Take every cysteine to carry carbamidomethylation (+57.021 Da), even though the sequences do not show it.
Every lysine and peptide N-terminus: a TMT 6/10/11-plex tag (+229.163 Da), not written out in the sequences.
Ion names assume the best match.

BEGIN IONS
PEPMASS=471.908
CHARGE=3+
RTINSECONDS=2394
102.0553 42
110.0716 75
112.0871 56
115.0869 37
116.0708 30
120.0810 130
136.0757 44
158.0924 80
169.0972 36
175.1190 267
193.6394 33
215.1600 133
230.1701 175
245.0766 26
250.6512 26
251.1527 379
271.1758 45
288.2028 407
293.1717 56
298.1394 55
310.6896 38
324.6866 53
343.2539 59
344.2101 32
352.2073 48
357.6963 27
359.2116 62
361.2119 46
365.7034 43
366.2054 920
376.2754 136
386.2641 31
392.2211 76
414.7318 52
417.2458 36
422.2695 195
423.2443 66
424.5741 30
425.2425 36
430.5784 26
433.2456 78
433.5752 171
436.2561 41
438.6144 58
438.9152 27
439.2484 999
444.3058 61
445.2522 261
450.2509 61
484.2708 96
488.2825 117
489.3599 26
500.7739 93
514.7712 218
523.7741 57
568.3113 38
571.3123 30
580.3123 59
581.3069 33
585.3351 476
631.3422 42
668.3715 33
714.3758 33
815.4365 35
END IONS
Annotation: 175.1190 [y1 +R], 288.2028 [y2 +L], 417.2458 [y3 +E], 488.2825 [y4 +A], 585.3351 [y5 +P], 293.1717 [y5^2], 193.6394 [b1^2 +R], 251.1527 [b2^2 +D], 324.6866 [b3^2 +F], 158.0924 [y1-NH3], 271.1758 [y2-NH3], 568.3113 [y5-NH3], 668.3715 [y6-H3PO4], 815.4365 [y7-H3PO4], 484.2708 [b2-NH3], 631.3422 [b3-NH3], 366.2054 [b4-H3PO4^2], 414.7318 [b5-H3PO4^2], 450.2509 [b6-H3PO4^2], 514.7712 [b7-H3PO4^2], 571.3123 [b8-H3PO4^2], 439.2484 [p-H3PO4^3], 169.0972 [internal PA], 298.1394 [internal PAE], 102.0553 [immonium E], 112.0871 [immonium R-NH3], 120.0810 [immonium F], 230.1701 [intact tag]
Possible identities:
1. RDFT[Phospho]PAELR (firm)
PTMs: phosphorylation on T4 | Chemical formula: C56[13C]4H98N16[15N]O20P | Backbone bonds with an ion: 8 of 8 | Protein: Membrane-associated progesterone receptor component 1 (Pgrmc1, O55022) | Organism: Mus musculus | Precursor neutral mass: 1412.702 Da | Order not fixed by the main ion series: none

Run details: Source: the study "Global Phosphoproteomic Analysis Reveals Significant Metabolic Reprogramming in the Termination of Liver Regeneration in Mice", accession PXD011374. Organism(s): Mus musculus. The study maps protein phosphorylation in mouse liver at day 5 after partial hepatectomy, the termination phase of liver regeneration. It compares this with control liver. Samples were TMT-labelled and pooled, fractionated by high-pH reverse-phase chromatography, and phosphopeptides were enriched before LC-MS/MS. Experimental condition: material: liver; extract: phosphopeptides (IMAC enrichment). The digest was prepared with trypsin. Fragmentation: HCD; instrument: Q Exactive Plus.